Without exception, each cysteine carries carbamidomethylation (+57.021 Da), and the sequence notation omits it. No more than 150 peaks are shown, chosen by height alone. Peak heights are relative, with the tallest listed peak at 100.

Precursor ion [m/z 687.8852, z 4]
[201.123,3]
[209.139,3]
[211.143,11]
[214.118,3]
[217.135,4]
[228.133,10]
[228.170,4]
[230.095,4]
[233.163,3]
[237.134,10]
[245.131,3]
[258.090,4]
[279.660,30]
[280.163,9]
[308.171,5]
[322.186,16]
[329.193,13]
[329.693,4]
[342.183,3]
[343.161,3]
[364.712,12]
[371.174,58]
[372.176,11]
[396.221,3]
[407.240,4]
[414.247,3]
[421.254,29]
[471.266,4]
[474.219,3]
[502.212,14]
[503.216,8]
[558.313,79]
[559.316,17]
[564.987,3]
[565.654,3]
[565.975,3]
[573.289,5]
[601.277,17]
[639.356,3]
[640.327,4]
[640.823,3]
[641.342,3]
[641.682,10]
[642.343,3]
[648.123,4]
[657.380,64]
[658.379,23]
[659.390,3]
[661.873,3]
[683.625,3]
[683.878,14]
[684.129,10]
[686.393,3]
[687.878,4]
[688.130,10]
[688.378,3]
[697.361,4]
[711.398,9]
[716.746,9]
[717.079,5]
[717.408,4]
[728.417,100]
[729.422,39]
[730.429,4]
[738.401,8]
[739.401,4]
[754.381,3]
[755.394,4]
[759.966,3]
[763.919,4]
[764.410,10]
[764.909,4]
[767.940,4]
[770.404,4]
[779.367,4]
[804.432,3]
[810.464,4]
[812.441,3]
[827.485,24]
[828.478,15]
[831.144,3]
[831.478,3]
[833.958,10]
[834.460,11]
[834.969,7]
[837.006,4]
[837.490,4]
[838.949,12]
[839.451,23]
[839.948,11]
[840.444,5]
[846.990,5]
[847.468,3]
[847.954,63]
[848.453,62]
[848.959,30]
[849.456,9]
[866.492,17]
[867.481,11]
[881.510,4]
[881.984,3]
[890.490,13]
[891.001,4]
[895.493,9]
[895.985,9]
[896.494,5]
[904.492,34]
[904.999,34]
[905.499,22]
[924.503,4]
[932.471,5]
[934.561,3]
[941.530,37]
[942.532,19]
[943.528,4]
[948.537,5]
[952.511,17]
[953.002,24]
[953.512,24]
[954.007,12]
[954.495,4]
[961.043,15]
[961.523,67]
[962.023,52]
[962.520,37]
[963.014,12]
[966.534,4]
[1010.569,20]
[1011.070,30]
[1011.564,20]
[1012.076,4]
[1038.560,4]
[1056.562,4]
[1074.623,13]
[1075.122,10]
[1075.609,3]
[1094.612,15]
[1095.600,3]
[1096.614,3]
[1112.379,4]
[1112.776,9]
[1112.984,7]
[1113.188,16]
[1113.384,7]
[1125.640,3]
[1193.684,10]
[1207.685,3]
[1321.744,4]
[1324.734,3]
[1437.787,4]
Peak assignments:
m/z 209.14: VH-CO internal
m/z 211.14: PL internal
m/z 214.12: NV internal
m/z 217.14: LM-CO internal
m/z 228.13: IN internal
m/z 228.17: VK internal
m/z 230.10: a2
m/z 237.13: VH internal
m/z 245.13: LM internal
m/z 258.09: b2
m/z 279.66: y4^2
m/z 280.16: y4^2 iso1
m/z 308.17: AVH internal
m/z 322.19: y2
m/z 329.19: y5^2
m/z 329.69: y5^2 iso1
m/z 342.18: PLM internal
m/z 364.71: y6^2
m/z 371.17: b3
m/z 372.18: b3 iso1
m/z 396.22: PAIN internal
m/z 407.24: VAVH internal
m/z 414.25: y7^2
m/z 421.25: y3
m/z 471.27: b8^2
m/z 474.22: a4
m/z 502.21: b4
m/z 503.22: b4 iso1
m/z 558.31: y4
m/z 559.32: y4 iso1
m/z 564.99: y16^3
m/z 573.29: a5
m/z 601.28: b5
m/z 641.34: b18^3
m/z 657.38: y5
m/z 658.38: y5 iso1
m/z 683.63: p-NH3^4
m/z 683.88: y13^2
m/z 687.88: p^4
m/z 688.13: p^4 iso1
m/z 688.38: p^4 iso2
m/z 711.40: y6-NH3
m/z 716.75: y20^3
m/z 717.08: y20^3 iso1
m/z 717.41: y20^3 iso2
m/z 728.42: y6
m/z 729.42: y6 iso1
m/z 730.43: y6 iso2
m/z 755.39: b14-NH3^2
m/z 763.92: b14^2
m/z 810.46: y7-NH3
m/z 812.44: b15^2
m/z 827.49: y7
m/z 831.14: y23^3
m/z 831.48: y23^3 iso1
m/z 838.95: b16-H2O^2
m/z 839.45: b16-NH3^2
m/z 839.95: b16-NH3^2 iso1
m/z 840.44: b16-NH3^2 iso2
m/z 846.99: y16^2
m/z 847.95: b16^2
m/z 848.45: b16^2 iso1
m/z 848.96: b16^2 iso2
m/z 849.46: b16^2 iso3
m/z 895.49: b17-H2O^2
m/z 904.49: b17^2
m/z 905.00: b17^2 iso1
m/z 905.50: b17^2 iso2
m/z 924.50: b8-NH3
m/z 941.53: b8
m/z 942.53: b8 iso1
m/z 943.53: b8 iso2
m/z 952.51: b18-H2O^2
m/z 953.00: b18-NH3^2
m/z 953.51: b18-NH3^2 iso1
m/z 954.01: b18-NH3^2 iso2
m/z 961.04: y18^2
m/z 961.52: b18^2
m/z 962.02: b18^2 iso1
m/z 962.52: b18^2 iso2
m/z 963.01: b18^2 iso3
m/z 1010.57: y19^2
m/z 1011.07: b19^2
m/z 1011.56: b19^2 iso1
m/z 1038.56: b9-H2O
m/z 1056.56: b9
m/z 1074.62: y20^2
m/z 1075.12: y20^2 iso1
m/z 1125.64: y10
Peptide matches:
* CPLMVKVLDAVRGSPAINVAVHVFR, 99%
Mods: only the fixed ones
Chemical formula: C123H206N36O31S2
Theoretical neutral mass: 2747.5091 Da
Matched intensity: 81%
Cleavages seen: 19 of 24
Source protein: Transthyretin (TTR, P02766)
Position in protein: 30-54

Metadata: The sample is from Homo sapiens. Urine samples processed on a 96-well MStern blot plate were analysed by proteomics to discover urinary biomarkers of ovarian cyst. The peptides come from proteins digested with trypsin. The fragments were produced by HCD.